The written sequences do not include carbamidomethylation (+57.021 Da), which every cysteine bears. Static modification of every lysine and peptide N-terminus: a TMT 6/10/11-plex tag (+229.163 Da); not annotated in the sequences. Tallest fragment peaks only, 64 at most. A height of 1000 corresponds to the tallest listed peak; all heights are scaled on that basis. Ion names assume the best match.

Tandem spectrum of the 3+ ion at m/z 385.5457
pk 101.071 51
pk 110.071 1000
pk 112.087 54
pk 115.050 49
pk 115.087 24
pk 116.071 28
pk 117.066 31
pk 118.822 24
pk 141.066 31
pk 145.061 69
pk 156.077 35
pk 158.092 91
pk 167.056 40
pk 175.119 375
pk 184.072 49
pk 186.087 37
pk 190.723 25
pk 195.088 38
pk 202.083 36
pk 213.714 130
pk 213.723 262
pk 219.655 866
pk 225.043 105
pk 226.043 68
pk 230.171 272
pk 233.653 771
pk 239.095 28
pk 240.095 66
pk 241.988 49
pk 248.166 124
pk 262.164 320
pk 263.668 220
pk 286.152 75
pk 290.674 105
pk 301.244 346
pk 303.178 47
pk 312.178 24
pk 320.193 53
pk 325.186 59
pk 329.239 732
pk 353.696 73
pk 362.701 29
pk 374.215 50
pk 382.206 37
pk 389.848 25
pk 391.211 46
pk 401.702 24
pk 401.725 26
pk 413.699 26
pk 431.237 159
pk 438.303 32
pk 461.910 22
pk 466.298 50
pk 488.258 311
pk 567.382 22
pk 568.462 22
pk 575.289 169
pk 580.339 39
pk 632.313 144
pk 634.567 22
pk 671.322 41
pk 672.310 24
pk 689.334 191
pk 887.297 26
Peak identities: 175.12: y_1, 303.18: y_2, 374.22: y_3, 431.24: y_4, 488.26: y_5, 575.29: y_6, 632.31: y_7, 689.33: y_8, 413.70: y_9++, 329.24: b_1, 466.30: b_2, 233.65: b_2++, 262.16: b_3++, 580.34: b_4, 290.67: b_4++, 362.70: b_6++, 391.21: b_7++, 158.09: y_1-NH3, 286.15: y_2-NH3, 671.32: y_8-H2O, 672.31: y_8-NH3, 325.19: b_5-H2O++, 353.70: b_6-H2O++, 382.21: b_7-H2O++, 301.24: a_1, 438.30: a_2, 115.05: internal-GG, 117.07: internal-GS-CO, 145.06: internal-GS, 184.07: internal-GGS-H2O, 186.09: internal-GGA, 195.09: internal-HG, 202.08: internal-GGS, 101.07: immonium Q, 110.07: immonium H, 112.09: immonium R-NH3, 230.17: tag ion
Peptide call: VHGGSGGAQR (almost certain, 99%)
PTMs: only the fixed ones; Chemical formula: C44[13C]4H80N17[15N]O15; Error: -0.2 ppm; Explained intensity: 72%; Backbone bonds with an ion: 9 of 9; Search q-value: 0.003; Order not shown by the fragments: none

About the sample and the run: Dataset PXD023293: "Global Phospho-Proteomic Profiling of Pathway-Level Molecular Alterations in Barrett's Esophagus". The sample originates from Homo sapiens. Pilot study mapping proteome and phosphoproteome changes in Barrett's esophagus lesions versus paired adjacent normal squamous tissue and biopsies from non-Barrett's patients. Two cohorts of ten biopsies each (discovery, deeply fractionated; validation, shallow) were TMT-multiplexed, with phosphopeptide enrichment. Sample details: material: esophageal biopsy; multiplexed: Barrett's esophagus, paired adjacent normal and non-Barrett's control biopsies. Digestion: trypsin. Run on Q Exactive HF-X. Multiply charged fragments may be listed at their singly charged m/z, since the data were charge-deconvoluted.